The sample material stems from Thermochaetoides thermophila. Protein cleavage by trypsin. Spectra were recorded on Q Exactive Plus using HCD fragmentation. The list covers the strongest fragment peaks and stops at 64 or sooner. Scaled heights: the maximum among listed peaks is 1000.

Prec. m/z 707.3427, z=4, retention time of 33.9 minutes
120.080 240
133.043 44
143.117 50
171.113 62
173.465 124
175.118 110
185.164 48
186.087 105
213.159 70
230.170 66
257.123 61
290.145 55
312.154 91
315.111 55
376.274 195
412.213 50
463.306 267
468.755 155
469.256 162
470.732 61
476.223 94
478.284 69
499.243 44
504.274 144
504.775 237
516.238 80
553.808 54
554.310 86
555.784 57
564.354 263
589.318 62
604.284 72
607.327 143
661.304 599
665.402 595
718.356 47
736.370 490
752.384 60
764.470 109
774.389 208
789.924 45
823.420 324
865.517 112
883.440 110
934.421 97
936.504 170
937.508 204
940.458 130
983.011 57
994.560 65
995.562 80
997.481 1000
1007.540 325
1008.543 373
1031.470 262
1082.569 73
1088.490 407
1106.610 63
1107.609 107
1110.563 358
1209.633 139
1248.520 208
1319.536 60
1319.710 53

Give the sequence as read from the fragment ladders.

Converting the precursor at m/z 707.3427 (4+) to neutral mass gives 2825.342 Da.

The y ions, taken from the C-terminus, build up from water plus a proton (19.018):
y1 175.118: +156.100 = R
y2 290.145: +115.027 = D
y3 476.223: +186.078 = W
y4 604.284: +128.061 = Q
y5 661.304: +57.020 = G
y6 774.389: +113.085 = L/I
y7 934.421: +160.032 = C(+57.02)
y8 1031.470: +97.049 = P
y9 1088.490: +57.020 = G
y10 1248.520: +160.030 = C(+57.02)
What is left from the last y ion to MH+: 1577.83 = a gap, not read here

Start at 1.007 (a proton) and follow the b series from the N-terminus:
b2 478.284: +477.277 = possibly F + T, after taking off the terminal +229.16
b3 607.327: +129.043 = E
b4 736.370: +129.043 = E
b5 883.440: +147.070 = F
b6 940.458: +57.018 = G
b7 997.481: +57.023 = G
b8 1110.563: +113.082 = L/I
b9 1209.633: +99.070 = V

Joining the ladders at b 1209.633 and y 1248.520: 369.20 = a gap, not read here

What the steps support is [gap 477.277]EEFGGLV[gap 369.20]C(cam)GPC(cam)LGQWDR; they leave the rest open. Each L may be isoleucine.

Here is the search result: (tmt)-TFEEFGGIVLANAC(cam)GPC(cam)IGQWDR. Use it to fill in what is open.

(tmt)-TF weighs 477.279, for the gap of 477.277.
LANA weighs 369.201, for the gap of 369.20.
Total: 2825.347 Da calculated, 2825.342 Da from the precursor.

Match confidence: 99%
Peak identities: 997.48: b7; 661.30: y5; 736.37: b4; 1088.49: y9; 1110.56: b8; 1031.47: y8; 120.08: imm(F); 1248.52: y10; 774.39: y6; 607.33: b3; 1209.63: b9; 940.46: b6; 883.44: b5; 175.12: y1; 186.09: int. AN; 934.42: y7; 476.22: y3; 516.24: y8++; 1082.57: a8; 604.28: y4; 213.16: int. IV; 478.28: b2; 230.17: cleaved tag; 589.32: b3-H2O; 171.11: int. GI; 257.12: int. ANA; 315.11: int. C(cam)GP; 290.15: y2; 143.12: int. GI-CO; 185.16: int. IV-CO; 718.36: b4-H2O; 133.04: imm(C(cam))